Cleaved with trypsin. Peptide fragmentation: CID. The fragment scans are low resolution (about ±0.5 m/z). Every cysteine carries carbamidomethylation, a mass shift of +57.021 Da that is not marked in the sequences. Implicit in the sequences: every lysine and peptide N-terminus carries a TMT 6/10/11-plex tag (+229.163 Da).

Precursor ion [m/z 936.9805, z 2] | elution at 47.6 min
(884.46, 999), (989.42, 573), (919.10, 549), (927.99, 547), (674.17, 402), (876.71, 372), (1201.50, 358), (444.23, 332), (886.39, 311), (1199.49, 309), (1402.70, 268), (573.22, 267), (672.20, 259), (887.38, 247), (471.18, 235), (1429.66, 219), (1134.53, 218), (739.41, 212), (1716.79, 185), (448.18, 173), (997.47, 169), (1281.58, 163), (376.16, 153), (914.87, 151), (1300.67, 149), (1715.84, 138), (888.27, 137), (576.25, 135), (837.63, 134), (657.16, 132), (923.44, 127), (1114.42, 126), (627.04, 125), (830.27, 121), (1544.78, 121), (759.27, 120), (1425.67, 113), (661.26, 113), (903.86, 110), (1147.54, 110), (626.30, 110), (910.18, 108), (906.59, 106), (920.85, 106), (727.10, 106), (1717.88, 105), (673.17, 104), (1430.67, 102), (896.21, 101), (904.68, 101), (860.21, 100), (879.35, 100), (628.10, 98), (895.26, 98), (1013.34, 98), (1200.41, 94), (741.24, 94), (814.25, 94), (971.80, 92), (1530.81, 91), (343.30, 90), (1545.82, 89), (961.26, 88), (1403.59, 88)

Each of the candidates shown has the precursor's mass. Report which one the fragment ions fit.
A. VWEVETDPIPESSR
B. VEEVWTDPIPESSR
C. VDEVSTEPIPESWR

Candidate C.

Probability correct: 0.99
Interpreted peaks:
  444.23 b_2
  448.18 y_3
  573.22 b_3
  657.16 y_5-NH3
  672.20 b_4
  673.17 b_4 13C
  674.17 y_5
  741.24 b_5-H2O
  759.27 b_5
  884.46 y_7
  927.99 p-H2O 2+
  989.42 b_7
  1013.34 y_8
  1114.42 y_9
  1199.49 b_9
  1200.41 b_9 13C
  1201.50 y_10
  1300.67 y_11
  1425.67 b_11
  1429.66 y_12
  1430.67 y_12 13C
  1544.78 y_13
  1545.82 y_13 13C